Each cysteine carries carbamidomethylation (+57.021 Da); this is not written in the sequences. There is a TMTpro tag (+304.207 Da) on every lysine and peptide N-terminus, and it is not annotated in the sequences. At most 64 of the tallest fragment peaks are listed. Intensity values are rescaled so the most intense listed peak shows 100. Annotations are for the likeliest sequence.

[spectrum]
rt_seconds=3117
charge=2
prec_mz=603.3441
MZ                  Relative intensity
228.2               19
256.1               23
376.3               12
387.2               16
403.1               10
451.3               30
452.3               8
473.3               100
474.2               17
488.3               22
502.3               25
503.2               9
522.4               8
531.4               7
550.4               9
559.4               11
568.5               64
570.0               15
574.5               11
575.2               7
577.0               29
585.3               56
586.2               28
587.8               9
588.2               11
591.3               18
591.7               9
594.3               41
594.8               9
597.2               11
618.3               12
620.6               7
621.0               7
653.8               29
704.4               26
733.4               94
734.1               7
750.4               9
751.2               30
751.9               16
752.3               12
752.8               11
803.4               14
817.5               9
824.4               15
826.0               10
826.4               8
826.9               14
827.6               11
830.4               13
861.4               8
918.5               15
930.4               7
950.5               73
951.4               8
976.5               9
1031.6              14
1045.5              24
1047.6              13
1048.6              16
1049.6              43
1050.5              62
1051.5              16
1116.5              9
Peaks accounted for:
y5	473.3
y6	588.2
y8	830.4
b1	376.3
b3	618.3
b4	733.4
b7	918.5
b8	1031.6
p-H2O++	594.3
y5 13C	474.2
Leading candidate: ALEDGGALR (secure, 98%)
Mods: only the fixed ones | Chemical formula: C45[13C]7H89N13[15N]2O17 | Share of listed intensity explained: 25% | Bonds covered: 5 of 8 | Species: Streptomyces formicae | Measured neutral mass: 1204.674 Da | Residues whose order the peaks leave open: L2-E3, G5-A7

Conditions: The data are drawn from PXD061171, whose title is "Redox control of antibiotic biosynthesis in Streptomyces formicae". Source organism: Streptomyces formicae. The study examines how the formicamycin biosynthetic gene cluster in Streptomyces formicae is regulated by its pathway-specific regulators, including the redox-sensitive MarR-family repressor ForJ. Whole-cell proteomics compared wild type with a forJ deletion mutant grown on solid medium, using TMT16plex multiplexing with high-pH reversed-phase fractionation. Conditions of this sample: material: whole-cell biomass; medium: SFM agar; time: 5 days growth. Proteolysis was carried out with trypsin. Instrument used: Orbitrap Eclipse. Fragmentation used: CID. Fragment tolerance: 0.5 m/z.